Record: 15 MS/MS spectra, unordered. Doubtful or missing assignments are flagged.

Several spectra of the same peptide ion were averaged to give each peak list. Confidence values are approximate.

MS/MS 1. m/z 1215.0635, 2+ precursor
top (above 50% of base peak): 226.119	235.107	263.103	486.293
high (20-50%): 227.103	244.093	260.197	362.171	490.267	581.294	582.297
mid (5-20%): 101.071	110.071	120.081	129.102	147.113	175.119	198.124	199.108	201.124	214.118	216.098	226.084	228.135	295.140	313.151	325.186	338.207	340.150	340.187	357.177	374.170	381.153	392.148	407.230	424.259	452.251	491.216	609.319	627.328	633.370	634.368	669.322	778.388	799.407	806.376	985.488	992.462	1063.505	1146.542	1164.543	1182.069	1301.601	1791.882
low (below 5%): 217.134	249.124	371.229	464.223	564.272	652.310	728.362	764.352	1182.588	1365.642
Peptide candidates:
  DFVEFPSQIN[+0.9840]EHWATHPQVF	98%
Calculated mass: 2428.1124 Da
Bond coverage: 10 of 19
Species: Escherichia coli
Annotated peaks: 490.27 y4, 627.33 y5, 728.36 y6, 799.41 y7, 985.49 y8, 1791.88 y15, 263.10 b2, 362.17 b3, 491.22 b4, 1063.51 b9, 235.11 a2, 295.14 internal PSQ-H2O, 313.15 internal PSQ, 325.19 internal PQV, 357.18 internal QIN[+0.9840], 374.17 internal EFP, 464.22 internal THPQ, 101.07 Imm-Q, 110.07 Imm-H, 120.08 Imm-F

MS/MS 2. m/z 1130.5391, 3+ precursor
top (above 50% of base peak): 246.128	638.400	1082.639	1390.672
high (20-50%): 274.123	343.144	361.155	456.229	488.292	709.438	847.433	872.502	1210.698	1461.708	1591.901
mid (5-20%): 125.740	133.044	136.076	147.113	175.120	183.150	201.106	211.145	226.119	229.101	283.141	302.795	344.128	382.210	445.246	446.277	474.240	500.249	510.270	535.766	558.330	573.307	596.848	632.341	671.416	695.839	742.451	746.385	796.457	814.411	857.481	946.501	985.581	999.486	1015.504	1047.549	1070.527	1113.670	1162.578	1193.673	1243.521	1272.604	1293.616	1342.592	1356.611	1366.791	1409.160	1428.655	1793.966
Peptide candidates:
  C[+57.0215]LSIVGIDNFEHSDVEIAPMDTVTNGEWLK	99%
Calculated mass: 3388.5955 Da
Bond coverage: 15 of 29
Annotated peaks: 147.11 y1, 446.28 y3, 632.34 y5, 746.39 y6, 847.43 y7, 946.50 y8, 1047.55 y9, 1162.58 y10, 1293.62 y11, 1390.67 y12, 695.84 y12^2, 1461.71 y13, 1409.16 y25^2, 274.12 b2, 361.16 b3, 474.24 b4, 573.31 b5, 343.14 b3-H2O, 456.23 b4-H2O, 133.04 a1, 246.13 a2, 201.11 internal PM-CO, 229.10 internal PM, 344.13 internal PMD

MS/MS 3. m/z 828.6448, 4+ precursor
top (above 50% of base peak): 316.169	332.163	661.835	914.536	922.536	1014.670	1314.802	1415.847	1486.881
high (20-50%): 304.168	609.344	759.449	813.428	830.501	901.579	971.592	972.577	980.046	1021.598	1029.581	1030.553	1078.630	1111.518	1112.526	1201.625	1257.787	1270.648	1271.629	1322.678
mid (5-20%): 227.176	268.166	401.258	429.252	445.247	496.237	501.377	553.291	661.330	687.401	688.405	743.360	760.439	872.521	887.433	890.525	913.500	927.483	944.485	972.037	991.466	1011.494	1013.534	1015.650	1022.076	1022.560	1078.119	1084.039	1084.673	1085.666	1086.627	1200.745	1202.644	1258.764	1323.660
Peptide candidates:
  C[+57.0215]TKPGGYNLIVAAMDTADYPC[+57.0215]TVGFPFAFK	60%
Annotated peaks: 609.34 y5, 813.43 y7, 1013.53 y9, 1270.65 y11, 991.47 b9, 496.24 b9^2

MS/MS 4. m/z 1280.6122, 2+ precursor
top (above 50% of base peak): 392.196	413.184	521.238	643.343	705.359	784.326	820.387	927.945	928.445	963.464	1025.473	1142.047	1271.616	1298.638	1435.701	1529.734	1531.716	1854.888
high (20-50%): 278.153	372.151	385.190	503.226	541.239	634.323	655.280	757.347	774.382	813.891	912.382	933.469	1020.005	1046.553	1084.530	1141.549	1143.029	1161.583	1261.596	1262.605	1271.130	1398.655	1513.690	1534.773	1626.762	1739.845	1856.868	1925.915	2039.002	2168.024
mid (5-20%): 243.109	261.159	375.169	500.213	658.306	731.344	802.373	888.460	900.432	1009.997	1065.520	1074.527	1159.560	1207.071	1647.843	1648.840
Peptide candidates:
  C[+39.9949]VGIQN[+0.9840]EQLVHHDIIDAIENMK	85%
  C[+39.9949]VGIQNEQ[+0.9840]LVHHDIIDAIENMK	15%
Positional isomers that this scan does not fully resolve.
Calculated mass: 2559.2098 Da
Bond coverage: 17 of 21
Species: Escherichia coli
Annotated peaks, assuming the first: 278.15 y2, 392.20 y3, 521.24 y4, 634.32 y5, 705.36 y6, 820.39 y7, 933.47 y8, 1046.55 y9, 1161.58 y10, 1298.64 y11, 1435.70 y12, 1534.77 y13, 1647.84 y14, 888.46 y15^2, 1074.53 y18^2, 1159.56 y20^2, 413.18 b4, 541.24 b5, 928.45 b16^2, 1142.05 b20^2, 375.17 y3-NH3, 503.23 y4-H2O, 802.37 y7-H2O, 1065.52 y18-H2O^2, 385.19 a4, 1271.62 precursor-H2O^2, 1648.84 y14+i

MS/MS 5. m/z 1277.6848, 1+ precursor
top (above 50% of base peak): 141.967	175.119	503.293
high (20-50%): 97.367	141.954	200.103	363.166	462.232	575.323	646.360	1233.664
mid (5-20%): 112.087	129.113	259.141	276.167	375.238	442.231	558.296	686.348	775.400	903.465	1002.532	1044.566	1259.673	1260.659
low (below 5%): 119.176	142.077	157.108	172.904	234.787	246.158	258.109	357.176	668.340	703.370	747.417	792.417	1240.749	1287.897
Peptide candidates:
  AQYVLAEQVTR	99%
Calculated mass: 1276.6776 Da
Bond coverage: 9 of 10
Species: Escherichia coli
Annotated peaks: 175.12 y1, 276.17 y2, 375.24 y3, 503.29 y4, 703.37 y6, 200.10 b2, 363.17 b3, 462.23 b4, 575.32 b5, 646.36 b6, 775.40 b7, 903.47 b8, 1002.53 b9, 157.11 y1-H2O, 686.35 y6-NH3, 558.30 b5-NH3, 1259.67 precursor-H2O, 1260.66 precursor-NH3, 258.11 internal EQ, 357.18 internal EQV, 442.23 internal LAEQ, 112.09 Imm-R-NH3, 129.11 Imm-R

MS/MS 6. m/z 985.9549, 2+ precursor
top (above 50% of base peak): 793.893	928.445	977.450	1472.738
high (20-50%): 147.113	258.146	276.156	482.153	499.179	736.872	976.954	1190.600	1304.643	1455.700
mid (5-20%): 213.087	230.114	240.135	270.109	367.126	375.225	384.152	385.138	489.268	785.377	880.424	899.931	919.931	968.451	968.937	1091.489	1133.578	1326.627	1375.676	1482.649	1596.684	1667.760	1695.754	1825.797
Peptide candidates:
  DGPDNPANGPRPMYNVEK	99%
Calculated mass: 1969.8952 Da
Bond coverage: 14 of 17
Annotated peaks: 147.11 y1, 276.16 y2, 375.23 y3, 489.27 y4, 880.42 y7, 1133.58 y9, 1190.60 y10, 1304.64 y11, 1375.68 y12, 1472.74 y13, 736.87 y13^2, 793.89 y14^2, 899.93 y16^2, 928.45 y17^2, 270.11 b3, 385.14 b4, 499.18 b5, 1091.49 b11, 1482.65 b14, 1596.68 b15, 1695.75 b16, 258.15 y2-H2O, 1455.70 y13-NH3, 785.38 y14-NH3^2, 919.93 y17-NH3^2, 367.13 b4-H2O, 482.15 b5-NH3, 1667.76 a16, 976.95 precursor-H2O^2, 977.45 precursor-NH3^2, 213.09 internal PD, 384.15 internal GPDN

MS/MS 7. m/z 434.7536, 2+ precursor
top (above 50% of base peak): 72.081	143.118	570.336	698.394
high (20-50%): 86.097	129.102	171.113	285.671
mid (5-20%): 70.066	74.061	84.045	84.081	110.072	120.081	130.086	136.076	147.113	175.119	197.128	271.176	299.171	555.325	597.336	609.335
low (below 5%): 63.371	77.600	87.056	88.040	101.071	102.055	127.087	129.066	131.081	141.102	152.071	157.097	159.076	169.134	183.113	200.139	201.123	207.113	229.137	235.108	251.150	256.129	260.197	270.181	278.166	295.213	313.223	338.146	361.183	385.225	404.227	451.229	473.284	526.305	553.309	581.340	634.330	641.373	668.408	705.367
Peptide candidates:
  AVGAPAQVR	95%
  AVQPVQAR	5%
Different peptides fit this precursor.
Calculated mass: 867.4926 Da
Bond coverage: 5 of 8
Species: Escherichia coli
Annotated peaks, assuming the first: 175.12 y1, 473.28 y4, 570.34 y5, 285.67 y5^2, 641.37 y6, 698.39 y7, 171.11 b2, 299.17 b4, 553.31 y5-NH3, 143.12 a2, 200.14 a3, 271.18 a4, 129.07 internal GA, 129.10 internal VG-CO, 157.10 internal VG, 70.07 Imm-P, 72.08 Imm-V, 84.05 Imm-Q-NH3, 101.07 Imm-Q

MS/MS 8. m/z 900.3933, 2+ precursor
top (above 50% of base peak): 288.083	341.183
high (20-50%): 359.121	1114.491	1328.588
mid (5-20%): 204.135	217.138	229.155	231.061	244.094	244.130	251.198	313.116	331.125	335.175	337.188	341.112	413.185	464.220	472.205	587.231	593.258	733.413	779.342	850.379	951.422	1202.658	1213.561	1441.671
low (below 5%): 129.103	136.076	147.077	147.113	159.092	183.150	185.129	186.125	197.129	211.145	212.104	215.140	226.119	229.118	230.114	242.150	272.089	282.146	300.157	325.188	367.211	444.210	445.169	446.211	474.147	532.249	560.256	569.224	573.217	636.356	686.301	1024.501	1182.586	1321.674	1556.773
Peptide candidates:
  DDGAIDVYTAWEEMGK	99%
Calculated mass: 1798.7720 Da
Bond coverage: 14 of 15
Species: Escherichia coli
Annotated peaks: 147.11 y1, 204.14 y2, 335.18 y3, 464.22 y4, 593.26 y5, 779.34 y6, 850.38 y7, 951.42 y8, 1114.49 y9, 1213.56 y10, 1328.59 y11, 1441.67 y12, 231.06 b2, 288.08 b3, 359.12 b4, 472.21 b5, 587.23 b6, 686.30 b7, 129.10 y1-H2O, 186.13 y2-H2O, 446.21 y4-H2O, 341.11 b4-H2O, 569.22 b6-H2O, 331.13 a4, 444.21 a5, 185.13 internal AI, 229.12 internal ID, 242.15 internal GAI, 244.09 internal DGA, 300.16 internal AID, 445.17 internal WEE, 136.08 Imm-Y, 159.09 Imm-W

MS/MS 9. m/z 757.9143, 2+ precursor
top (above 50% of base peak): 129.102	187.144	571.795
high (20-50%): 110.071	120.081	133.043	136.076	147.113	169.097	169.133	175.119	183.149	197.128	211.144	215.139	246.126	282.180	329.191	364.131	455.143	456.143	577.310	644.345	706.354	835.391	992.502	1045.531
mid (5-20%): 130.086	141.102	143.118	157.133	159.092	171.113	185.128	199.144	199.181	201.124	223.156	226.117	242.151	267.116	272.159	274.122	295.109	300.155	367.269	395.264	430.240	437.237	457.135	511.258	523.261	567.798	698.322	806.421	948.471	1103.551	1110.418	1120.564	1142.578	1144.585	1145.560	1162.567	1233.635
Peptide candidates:
  APLIQWDATSATLK	90%
Calculated mass: 1513.8140 Da
Bond coverage: 6 of 13
Species: Escherichia coli
Annotated peaks: 147.11 y1, 806.42 y8, 992.50 y9, 1120.56 y10, 1233.64 y11, 169.10 b2, 282.18 b3, 395.26 b4, 129.10 y1-H2O, 130.09 y1-NH3, 141.10 a2, 367.27 a4, 159.09 Imm-W

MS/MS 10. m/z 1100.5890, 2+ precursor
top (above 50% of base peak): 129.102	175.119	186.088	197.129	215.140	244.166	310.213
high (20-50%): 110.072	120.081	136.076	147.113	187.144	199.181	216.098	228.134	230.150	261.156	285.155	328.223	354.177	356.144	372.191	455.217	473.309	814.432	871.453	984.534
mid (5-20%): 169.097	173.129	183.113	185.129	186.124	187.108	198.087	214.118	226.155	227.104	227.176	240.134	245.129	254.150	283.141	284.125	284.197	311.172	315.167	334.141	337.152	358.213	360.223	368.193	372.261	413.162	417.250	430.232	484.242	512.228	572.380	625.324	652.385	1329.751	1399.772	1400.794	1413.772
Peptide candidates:
  AN[+0.9840]VSLSN[+0.9840]IAGESAEGLLVTKPK	90%
Calculated mass: 2199.1634 Da
Bond coverage: 6 of 21
Species: Escherichia coli
Annotated peaks: 147.11 y1, 244.17 y2, 372.26 y3, 473.31 y4, 572.38 y5, 1399.77 y14, 129.10 y1-H2O, 226.16 y2-H2O, 356.14 b4-NH3, 1400.79 y14+i

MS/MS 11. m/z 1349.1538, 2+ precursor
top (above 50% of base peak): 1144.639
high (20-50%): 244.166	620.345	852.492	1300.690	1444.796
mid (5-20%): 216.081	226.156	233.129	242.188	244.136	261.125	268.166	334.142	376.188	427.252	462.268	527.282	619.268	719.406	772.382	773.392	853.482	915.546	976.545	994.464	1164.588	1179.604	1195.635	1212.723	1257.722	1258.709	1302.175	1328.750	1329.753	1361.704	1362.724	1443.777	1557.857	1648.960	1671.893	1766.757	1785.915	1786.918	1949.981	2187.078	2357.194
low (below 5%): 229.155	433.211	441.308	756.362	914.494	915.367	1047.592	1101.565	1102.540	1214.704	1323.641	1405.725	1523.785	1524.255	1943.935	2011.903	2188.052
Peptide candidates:
  DAFVSNNYDN[+0.9840]LDALPAGSIVGTSSLR	95%
Calculated mass: 2696.2930 Da
Bond coverage: 14 of 25
Annotated peaks: 462.27 y4, 620.35 y6, 719.41 y7, 976.55 y10, 1047.59 y11, 1144.64 y12, 1257.72 y13, 1328.75 y14, 1443.78 y15, 1671.89 y17, 1786.92 y18, 1949.98 y19, 334.14 b3, 433.21 b4, 1258.71 y13+i, 1329.75 y14+i, 1444.80 y15+i

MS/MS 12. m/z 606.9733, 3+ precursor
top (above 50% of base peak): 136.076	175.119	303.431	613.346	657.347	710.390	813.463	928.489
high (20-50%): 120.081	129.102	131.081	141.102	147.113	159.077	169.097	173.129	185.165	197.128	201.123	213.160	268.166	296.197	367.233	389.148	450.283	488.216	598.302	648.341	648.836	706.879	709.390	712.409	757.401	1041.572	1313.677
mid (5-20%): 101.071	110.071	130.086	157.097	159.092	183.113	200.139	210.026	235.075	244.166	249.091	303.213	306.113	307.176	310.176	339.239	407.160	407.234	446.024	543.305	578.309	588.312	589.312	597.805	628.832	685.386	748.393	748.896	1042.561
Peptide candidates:
  ASM[+15.9949]TVGTNLDTVYFKR	99%
Calculated mass: 1817.8982 Da
Bond coverage: 14 of 15
Species: Escherichia coli
Annotated peaks: 175.12 y1, 303.21 y2, 450.28 y3, 613.35 y4, 307.18 y4^2, 712.41 y5, 813.46 y6, 407.23 y6^2, 928.49 y7, 1041.57 y8, 578.31 y9^2, 628.83 y10^2, 1313.68 y11, 657.35 y11^2, 706.88 y12^2, 757.40 y13^2, 159.08 b2, 306.11 b3, 407.16 b4, 648.34 y11-H2O^2, 648.84 y11-NH3^2, 748.39 y13-H2O^2, 748.90 y13-NH3^2, 389.15 b4-H2O, 488.22 b5-H2O, 131.08 a2, 129.10 internal VG-CO, 157.10 internal VG, 173.13 internal TV-CO, 183.11 internal TV-H2O, 201.12 internal TV, 235.08 internal SM[+15.9949], 249.09 internal M[+15.9949]T, 120.08 Imm-F, 136.08 Imm-Y, 1042.56 y8+i

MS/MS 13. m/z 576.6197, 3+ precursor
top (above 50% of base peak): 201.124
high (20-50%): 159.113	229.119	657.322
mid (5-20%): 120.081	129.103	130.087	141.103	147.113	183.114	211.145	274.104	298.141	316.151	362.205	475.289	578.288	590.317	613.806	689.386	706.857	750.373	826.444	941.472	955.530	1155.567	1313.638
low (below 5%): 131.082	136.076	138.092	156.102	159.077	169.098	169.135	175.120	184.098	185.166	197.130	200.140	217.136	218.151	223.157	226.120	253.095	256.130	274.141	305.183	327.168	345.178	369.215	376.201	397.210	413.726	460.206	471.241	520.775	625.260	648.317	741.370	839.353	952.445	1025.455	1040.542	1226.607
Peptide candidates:
  DLSVSADVDHVDLGSAK	99%
Calculated mass: 1726.8374 Da
Bond coverage: 15 of 16
Annotated peaks: 147.11 y1, 218.15 y2, 305.18 y3, 362.21 y4, 475.29 y5, 590.32 y6, 689.39 y7, 826.44 y8, 413.73 y8^2, 941.47 y9, 471.24 y9^2, 1040.54 y10, 520.78 y10^2, 1155.57 y11, 578.29 y11^2, 1226.61 y12, 613.81 y12^2, 1313.64 y13, 657.32 y13^2, 706.86 y14^2, 750.37 y15^2, 229.12 b2, 316.15 b3, 129.10 y1-H2O, 130.09 y1-NH3, 200.14 y2-H2O, 345.18 y4-NH3, 648.32 y13-H2O^2, 741.37 y15-H2O^2, 298.14 b3-H2O, 397.21 b4-H2O, 201.12 a2, 131.08 internal SA-CO, 159.08 internal SA, 253.10 internal DH, 256.13 internal SVS-H2O, 274.10 internal SAD, 274.14 internal SVS

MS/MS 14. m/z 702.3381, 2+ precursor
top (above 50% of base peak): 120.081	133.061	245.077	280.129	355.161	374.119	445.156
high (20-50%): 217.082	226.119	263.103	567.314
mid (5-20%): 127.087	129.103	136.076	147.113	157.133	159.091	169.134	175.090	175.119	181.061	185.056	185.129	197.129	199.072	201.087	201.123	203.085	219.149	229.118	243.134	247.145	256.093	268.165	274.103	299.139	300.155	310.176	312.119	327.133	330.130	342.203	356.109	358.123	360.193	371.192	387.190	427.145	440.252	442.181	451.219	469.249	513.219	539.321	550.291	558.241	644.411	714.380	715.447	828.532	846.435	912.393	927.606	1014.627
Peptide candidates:
  DEEALPQELVFN	99%
Calculated mass: 1402.6616 Da
Bond coverage: 7 of 11
Annotated peaks: 133.06 y1, 280.13 y2, 846.44 y7, 245.08 b2, 374.12 b3, 445.16 b4, 558.24 b5, 912.39 b8, 263.10 y2-NH3, 356.11 b3-H2O, 427.15 b4-H2O, 217.08 a2, 157.13 internal AL-CO, 185.13 internal AL, 201.09 internal EA, 219.15 internal VF-CO, 226.12 internal PQ, 243.13 internal EL, 247.15 internal VF, 312.12 internal EEA-H2O, 330.13 internal EEA, 342.20 internal ELV, 355.16 internal PQE, 371.19 internal QEL, 567.31 internal PQELV, 714.38 internal PQELVF, 120.08 Imm-F

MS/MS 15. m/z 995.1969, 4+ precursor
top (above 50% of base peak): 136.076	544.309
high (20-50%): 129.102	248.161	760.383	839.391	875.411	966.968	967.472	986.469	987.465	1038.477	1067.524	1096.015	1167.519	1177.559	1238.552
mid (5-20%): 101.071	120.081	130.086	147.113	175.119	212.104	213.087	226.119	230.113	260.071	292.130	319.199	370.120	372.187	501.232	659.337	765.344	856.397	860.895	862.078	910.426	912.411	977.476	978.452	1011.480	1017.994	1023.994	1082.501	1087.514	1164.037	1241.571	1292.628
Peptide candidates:
  DGKAETYFVALDDTGHVIN[+0.9840]SGYQTC[+57.0215]AEYDTDPQAPK	55%
  DGKAETYFVALDDTGHVINSGYQTC[+57.0215]AEYDTDPQ[+0.9840]APK	20%
  DGKAETYFVALDDTGHVINSGYQ[+0.9840]TC[+57.0215]AEYDTDPQAPK	10%
Positional isomers that this scan does not fully resolve.
Annotated peaks, assuming the first: 147.11 y1, 372.19 b4, 501.23 b5, 765.34 b7, 912.41 b8, 1011.48 b9, 1082.50 b10, 860.90 b16^2, 910.43 b17^2, 966.97 b18^2, 862.08 b24^3, 129.10 y1-H2O, 130.09 y1-NH3, 1087.51 b21-H2O^2, 101.07 Imm-Q, 120.08 Imm-F, 136.08 Imm-Y, 967.47 b18^2+i

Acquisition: Sample from Escherichia coli. Ion dissociation was performed by HCD.